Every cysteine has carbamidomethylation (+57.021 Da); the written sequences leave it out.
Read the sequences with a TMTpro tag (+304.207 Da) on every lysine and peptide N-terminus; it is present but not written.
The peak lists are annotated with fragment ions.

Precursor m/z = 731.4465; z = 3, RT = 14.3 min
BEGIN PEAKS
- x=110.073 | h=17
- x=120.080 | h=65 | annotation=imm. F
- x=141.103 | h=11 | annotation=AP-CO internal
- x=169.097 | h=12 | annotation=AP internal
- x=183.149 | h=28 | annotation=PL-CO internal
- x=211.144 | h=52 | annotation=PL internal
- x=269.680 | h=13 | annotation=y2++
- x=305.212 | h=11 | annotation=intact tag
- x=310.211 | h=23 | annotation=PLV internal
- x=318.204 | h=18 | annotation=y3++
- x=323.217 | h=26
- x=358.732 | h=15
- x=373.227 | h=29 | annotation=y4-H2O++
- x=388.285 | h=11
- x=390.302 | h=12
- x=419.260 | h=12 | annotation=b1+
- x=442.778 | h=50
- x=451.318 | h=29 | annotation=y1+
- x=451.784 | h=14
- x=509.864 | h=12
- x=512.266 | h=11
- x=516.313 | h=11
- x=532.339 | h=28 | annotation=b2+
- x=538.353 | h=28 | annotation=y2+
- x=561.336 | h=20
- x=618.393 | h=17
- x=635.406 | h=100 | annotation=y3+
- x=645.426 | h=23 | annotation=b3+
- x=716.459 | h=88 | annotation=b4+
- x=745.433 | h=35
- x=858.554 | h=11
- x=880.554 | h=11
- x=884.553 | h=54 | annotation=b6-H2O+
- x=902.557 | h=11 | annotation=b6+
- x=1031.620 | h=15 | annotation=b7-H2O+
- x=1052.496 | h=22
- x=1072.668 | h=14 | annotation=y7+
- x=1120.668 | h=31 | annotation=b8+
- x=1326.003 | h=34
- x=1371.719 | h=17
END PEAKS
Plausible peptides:
  NILAVSFAPLVQPSK, 0.99
Modifications: only the fixed ones | Calculated mass: 2191.3226 Da | Intensity explained: 67% | From protein: Protein-L-isoaspartate O-methyltransferase domain-containing protein 1 (PCMTD1, Q96MG8) | Location: 210-224 | Protein's organism: Homo sapiens | Order not shown by the fragments: V5-S6, F7-A8, P9-Q12

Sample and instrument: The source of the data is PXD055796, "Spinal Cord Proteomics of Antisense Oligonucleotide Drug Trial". The origin of the sample is Homo sapiens. Recorded for this sample: run type: fraction series; material: spinal cord tissue; extract: high-pH reversed-phase peptide fraction; fraction: 55. Cleavage enzyme: trypsin. MS2 spectra: HCD, acquired on Orbitrap Astral.